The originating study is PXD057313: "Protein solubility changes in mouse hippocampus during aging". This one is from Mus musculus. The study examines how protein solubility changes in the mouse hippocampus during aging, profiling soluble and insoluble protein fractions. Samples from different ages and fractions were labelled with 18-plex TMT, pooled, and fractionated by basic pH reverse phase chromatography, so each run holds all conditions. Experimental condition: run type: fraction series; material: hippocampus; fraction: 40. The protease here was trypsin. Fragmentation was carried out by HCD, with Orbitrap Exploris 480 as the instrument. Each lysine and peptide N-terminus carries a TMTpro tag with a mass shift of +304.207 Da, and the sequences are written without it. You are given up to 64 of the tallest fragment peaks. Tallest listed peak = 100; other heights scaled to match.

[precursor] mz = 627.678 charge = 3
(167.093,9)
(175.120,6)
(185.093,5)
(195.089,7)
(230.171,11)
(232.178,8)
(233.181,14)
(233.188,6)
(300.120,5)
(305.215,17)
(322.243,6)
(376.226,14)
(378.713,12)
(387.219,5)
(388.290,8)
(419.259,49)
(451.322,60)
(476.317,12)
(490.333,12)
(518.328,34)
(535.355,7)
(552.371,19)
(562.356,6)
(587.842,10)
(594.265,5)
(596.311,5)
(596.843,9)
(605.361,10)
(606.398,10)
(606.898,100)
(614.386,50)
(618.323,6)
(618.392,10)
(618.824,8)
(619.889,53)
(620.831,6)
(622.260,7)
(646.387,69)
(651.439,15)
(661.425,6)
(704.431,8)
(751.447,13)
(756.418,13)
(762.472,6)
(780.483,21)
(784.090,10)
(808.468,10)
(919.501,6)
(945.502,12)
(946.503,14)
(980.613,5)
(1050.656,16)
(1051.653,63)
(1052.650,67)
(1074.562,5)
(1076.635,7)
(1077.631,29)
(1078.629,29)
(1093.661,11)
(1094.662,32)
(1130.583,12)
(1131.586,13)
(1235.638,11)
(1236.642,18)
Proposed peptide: NVQPSDQGHYK
ID confidence: very strong
PTMs: only the fixed ones
Elemental formula: C70[13C]14H131N19[15N]4O25
Intensity explained: 38%
Bonds covered: 8 of 10
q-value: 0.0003
From protein: Prostaglandin F2 receptor negative regulator (Ptgfrn, Q9WV91)
Location: 108-118
Species: Mus musculus
Precursor neutral mass: 1880.012 Da
Peak labels:
646.39: b3
451.32: y1
614.39: y2
419.26: b1
518.33: b2
305.22: tag ion
376.23: y3^2
946.50: b6+i
1131.59: b8+i
751.45: y3
945.50: b6
490.33: a2
1130.58: b8
1235.64: y8
618.39: a3
808.47: y4
618.82: y8^2+i
622.26: int PSDQGH
919.50: y5-17
618.32: y8^2
300.12: int PSD